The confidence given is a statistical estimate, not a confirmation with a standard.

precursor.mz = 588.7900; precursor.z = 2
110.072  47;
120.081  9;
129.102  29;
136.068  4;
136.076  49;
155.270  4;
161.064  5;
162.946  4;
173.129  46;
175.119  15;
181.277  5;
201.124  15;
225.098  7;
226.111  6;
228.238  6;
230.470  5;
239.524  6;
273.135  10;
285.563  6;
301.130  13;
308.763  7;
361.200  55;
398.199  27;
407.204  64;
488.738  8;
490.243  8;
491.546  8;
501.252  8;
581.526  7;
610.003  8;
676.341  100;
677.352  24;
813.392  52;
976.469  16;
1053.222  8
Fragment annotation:
y1: 175.119
y2: 361.200
y3: 490.243
y5: 676.341
y6: 813.392
y6 2+: 407.204
y7: 976.469
y7 2+: 488.738
b2: 201.124
b4: 501.252
y6-H2O 2+: 398.199
a2: 173.129
int. HS: 225.098
int. YH-CO: 273.135
int. YH: 301.130
immonium H: 110.072
immonium Y: 136.076
Call: SLYHSVEWR
Estimated confidence: 90%
Alternatives: n/a
Mods: none
Monoisotopic mass: 1175.5724 Da
Mass error: -5.9 ppm
Bonds covered: 6 of 8
Species: Homo sapiens

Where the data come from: Sampled organism(s): Homo sapiens. Peptides were generated by digestion with trypsin. These are HCD spectra.